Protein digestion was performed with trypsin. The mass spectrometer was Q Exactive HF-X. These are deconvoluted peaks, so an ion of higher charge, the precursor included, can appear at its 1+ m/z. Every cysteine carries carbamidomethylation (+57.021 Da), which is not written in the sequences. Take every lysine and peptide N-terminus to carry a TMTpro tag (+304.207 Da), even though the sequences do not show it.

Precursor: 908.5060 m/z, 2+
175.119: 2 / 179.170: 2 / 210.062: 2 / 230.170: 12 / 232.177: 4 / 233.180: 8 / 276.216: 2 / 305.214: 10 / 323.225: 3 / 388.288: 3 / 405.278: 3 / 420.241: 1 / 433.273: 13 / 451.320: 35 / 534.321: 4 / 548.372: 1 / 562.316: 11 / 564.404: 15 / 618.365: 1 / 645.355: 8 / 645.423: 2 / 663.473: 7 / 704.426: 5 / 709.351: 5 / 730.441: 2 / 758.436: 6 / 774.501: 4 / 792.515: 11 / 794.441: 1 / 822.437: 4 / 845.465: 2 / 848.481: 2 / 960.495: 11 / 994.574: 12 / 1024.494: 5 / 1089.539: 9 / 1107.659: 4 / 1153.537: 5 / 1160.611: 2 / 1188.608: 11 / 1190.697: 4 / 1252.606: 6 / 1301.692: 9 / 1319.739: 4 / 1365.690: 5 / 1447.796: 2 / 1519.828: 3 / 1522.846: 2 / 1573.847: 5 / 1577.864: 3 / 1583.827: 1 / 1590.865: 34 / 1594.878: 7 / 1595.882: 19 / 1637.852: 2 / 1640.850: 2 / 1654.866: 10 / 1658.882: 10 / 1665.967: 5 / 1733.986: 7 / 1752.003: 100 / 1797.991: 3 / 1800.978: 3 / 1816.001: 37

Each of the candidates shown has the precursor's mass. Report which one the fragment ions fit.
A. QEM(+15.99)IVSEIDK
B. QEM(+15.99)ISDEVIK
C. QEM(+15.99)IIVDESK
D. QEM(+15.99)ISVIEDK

Candidate B. b and y ions that find a matching peak: 8 for A, 14 for B, 8 for C and 8 for D.

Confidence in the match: 0.99
Identified fragments:
- y1, 451.320
- y2, 564.404
- y3, 663.473
- y4, 792.515
- y6, 994.574
- y7, 1107.659
- b1, 433.273
- b2, 562.316
- b3, 709.351
- b4, 822.437
- b6, 1024.494
- b7, 1153.537
- b8, 1252.606
- b9, 1365.690
- y4-H2O, 774.501
- y8-CH4SO, 1190.697
- y9-CH4SO, 1319.739
- b3-CH4SO, 645.355
- b4-CH4SO, 758.436
- b5-CH4SO, 845.465
- b6-CH4SO, 960.495
- b7-CH4SO, 1089.539
- b8-CH4SO, 1188.608
- b9-CH4SO, 1301.692
- a1, 405.278
- a2, 534.321
- a4, 794.441
- parent, 1816.001
- whole tag, 305.214